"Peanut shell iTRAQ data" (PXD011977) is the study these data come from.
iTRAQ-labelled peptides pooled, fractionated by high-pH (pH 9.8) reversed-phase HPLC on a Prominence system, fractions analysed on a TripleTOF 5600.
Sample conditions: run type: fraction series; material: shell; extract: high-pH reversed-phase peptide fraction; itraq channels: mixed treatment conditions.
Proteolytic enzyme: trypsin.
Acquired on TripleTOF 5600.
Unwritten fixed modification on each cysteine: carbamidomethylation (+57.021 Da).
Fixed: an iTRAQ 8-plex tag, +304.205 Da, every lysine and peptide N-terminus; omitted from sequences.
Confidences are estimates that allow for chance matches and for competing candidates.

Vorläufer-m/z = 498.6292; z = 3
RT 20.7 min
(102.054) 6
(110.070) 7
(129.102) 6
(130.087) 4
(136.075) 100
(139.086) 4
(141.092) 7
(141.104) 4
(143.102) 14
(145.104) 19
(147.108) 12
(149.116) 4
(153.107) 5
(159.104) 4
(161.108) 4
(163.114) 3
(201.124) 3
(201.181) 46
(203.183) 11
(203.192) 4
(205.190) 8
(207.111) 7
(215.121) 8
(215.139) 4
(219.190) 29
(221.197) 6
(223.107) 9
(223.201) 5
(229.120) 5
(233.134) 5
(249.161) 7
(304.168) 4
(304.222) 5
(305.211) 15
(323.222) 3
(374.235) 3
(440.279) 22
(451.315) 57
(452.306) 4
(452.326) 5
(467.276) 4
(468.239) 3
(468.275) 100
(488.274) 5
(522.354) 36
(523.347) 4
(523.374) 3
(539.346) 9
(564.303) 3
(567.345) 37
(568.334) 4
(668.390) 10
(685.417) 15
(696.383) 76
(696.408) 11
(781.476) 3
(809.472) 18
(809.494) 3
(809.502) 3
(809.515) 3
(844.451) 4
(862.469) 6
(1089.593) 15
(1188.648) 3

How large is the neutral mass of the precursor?
Using (m/z − 1.00728) × 3, the mass is 1492.866 Da.

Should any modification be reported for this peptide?
No, none to report.

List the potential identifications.
YVELYAK
Match confidence: almost certain

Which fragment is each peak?
451.315 -> y1 +K | 522.354 -> y2 +A | 685.417 -> y3 +Y | 468.275 -> b1 +Y | 567.345 -> b2 +V | 696.383 -> b3 +E | 809.472 -> b4 +L | 781.476 -> y4-NH3 | 440.279 -> a1 | 539.346 -> a2 | 668.390 -> a3 | 201.124 -> internal VE-CO | 229.120 -> internal VE | 102.054 -> imm(E) | 136.075 -> imm(Y) | 305.211 -> intact tag

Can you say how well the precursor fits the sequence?
We calculate m/z 498.6323, so the error is -6.2 ppm.

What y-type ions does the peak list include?
y1, y2 and y3.

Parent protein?
L-ascorbate peroxidase (Ahy_A03g016422, A0A445A8F3), residues 218 to 224.

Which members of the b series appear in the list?
b1, b2, b3 and b4.